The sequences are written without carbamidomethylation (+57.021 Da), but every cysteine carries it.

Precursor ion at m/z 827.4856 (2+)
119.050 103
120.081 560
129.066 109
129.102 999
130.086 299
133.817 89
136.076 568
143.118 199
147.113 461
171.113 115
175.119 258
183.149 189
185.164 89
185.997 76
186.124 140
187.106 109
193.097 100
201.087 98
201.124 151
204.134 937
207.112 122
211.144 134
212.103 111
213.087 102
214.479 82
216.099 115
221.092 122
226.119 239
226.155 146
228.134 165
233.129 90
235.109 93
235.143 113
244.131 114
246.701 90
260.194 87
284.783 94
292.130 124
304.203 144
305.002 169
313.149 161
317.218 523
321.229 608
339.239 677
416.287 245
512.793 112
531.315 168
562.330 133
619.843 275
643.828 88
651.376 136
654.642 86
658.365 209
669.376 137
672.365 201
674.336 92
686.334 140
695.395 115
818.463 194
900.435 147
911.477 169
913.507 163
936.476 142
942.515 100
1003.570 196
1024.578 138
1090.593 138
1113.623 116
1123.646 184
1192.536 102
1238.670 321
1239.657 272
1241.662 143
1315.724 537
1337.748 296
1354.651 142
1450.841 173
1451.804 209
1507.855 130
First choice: KPLPQSPYIVDVLGK - firm, 99%
PTMs: none; Formula: C78H128N18O21; Theoretical neutral mass: 1652.9501 Da; Precursor error: +3.9 ppm; Bonds covered: 9 of 14; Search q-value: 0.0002; Neutral mass: 1652.957 Da; Order taken from the database: K1-P2, P4-S6, P7-I9
Fragment matches: y1 = 147.113, y2 = 204.134, y3 = 317.218, y4 = 416.287, y5 = 531.315, y9 = 1003.570, y12 = 1315.724, y12++ = 658.365, b2 = 226.155, b3 = 339.239, b6 = 651.376, b9 = 1024.578, b9++ = 512.793, b10 = 1123.646, b10++ = 562.330, b11 = 1238.670, b11++ = 619.843, b12 = 1337.748, b12++ = 669.376, b13 = 1450.841, b14 = 1507.855, y1-H2O = 129.102, y1-NH3 = 130.086, y2-H2O = 186.124, y2-NH3 = 187.106, b3-H2O = 321.229, int LG-CO = 143.118, int LG = 171.113, int PL-CO = 183.149, int PL = 211.144, int QS = 216.099, int PQ = 226.119, int PQS = 313.149, Y immonium = 136.076

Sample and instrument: Enzyme: trypsin. Peptides were fragmented with HCD and the spectra were recorded on Q Exactive HF-X.